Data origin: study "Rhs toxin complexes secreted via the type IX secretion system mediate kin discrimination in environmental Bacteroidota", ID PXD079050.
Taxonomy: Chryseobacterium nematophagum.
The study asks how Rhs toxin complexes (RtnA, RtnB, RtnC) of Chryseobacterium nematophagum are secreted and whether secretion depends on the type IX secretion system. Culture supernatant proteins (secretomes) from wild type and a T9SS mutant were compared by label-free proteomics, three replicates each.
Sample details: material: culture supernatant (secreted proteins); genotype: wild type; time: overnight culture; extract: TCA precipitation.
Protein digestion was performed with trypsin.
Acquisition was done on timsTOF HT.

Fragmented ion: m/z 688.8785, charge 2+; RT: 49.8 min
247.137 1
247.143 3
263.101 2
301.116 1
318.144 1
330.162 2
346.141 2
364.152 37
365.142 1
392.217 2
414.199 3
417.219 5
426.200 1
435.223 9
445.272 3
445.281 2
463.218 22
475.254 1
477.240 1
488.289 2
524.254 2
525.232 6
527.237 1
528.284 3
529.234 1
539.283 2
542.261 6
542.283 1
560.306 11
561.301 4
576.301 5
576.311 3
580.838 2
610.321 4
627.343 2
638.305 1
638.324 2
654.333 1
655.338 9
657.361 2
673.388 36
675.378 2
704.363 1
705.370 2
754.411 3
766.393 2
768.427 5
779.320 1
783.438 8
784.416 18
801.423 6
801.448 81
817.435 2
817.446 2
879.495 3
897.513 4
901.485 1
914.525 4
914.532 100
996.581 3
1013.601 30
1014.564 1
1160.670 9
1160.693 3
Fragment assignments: 247.14 -> FV internal | 263.10 -> DF internal | 301.12 -> DNA internal | 346.14 -> b3-H2O | 364.15 -> b3 | 414.20 -> LDNA internal | 435.22 -> a4 | 445.28 -> y4 | 463.22 -> b4 | 475.25 -> DFVI internal | 488.29 -> FVIQ internal | 560.31 -> y5 | 576.30 -> b5 | 580.84 -> y10++ | 673.39 -> y6 | 704.36 -> b6 | 783.44 -> y7-H2O | 784.42 -> y7-NH3 | 801.45 -> y7 | 817.45 -> b7 | 897.51 -> y8-NH3 | 914.53 -> y8 | 996.58 -> y9-NH3 | 1013.60 -> y9 | 1160.67 -> y10
Candidate peptides:
1) TDFVIQLDNAIK (confidence 99%)
Mods: none
Theoretical neutral mass: 1375.7347 Da
Mass error: +5.6 ppm
Bond coverage: 7 of 11
Neutral mass: 1375.742 Da
Cleavage: one end was not made by the enzyme
Order taken from the database: T1-D2, N9-K12